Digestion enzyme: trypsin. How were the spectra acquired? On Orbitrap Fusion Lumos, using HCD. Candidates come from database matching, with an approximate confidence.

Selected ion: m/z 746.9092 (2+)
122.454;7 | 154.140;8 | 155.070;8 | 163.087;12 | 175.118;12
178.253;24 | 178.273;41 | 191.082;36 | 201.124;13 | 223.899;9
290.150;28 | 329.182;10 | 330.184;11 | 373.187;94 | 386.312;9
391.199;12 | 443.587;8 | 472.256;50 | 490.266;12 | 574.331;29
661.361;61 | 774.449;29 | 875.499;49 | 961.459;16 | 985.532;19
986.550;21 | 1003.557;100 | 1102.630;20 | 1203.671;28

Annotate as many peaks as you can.
y10 = 1003.557 | b3-H2O = 373.187 | y7 = 661.361 | b4-H2O = 472.256 | y9 = 875.499 | b1 = 191.082 | y8 = 774.449 | y6 = 574.331 | b2 = 290.150 | y12 = 1203.671 | y11 = 1102.630 | y10-H2O = 985.532 | VT internal = 201.124 | b3 = 391.199 | a1 = 163.087 | b4 = 490.266 | y1 = 175.118 | TVQ internal = 329.182

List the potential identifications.
* (carb)-FVTVQTISGTGALR, 90%

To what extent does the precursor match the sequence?
The theoretical m/z is 746.9095, which gives an error of -0.5 ppm.

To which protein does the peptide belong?
Aspartate aminotransferase, mitochondrial (Got2, P05202), residues 126 to 139.

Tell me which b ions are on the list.
b1, b2, b3 and b4.

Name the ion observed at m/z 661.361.
The ion at m/z 661.361 is y7, corresponding to the last 7 residues (SGTGALR), charge 1+.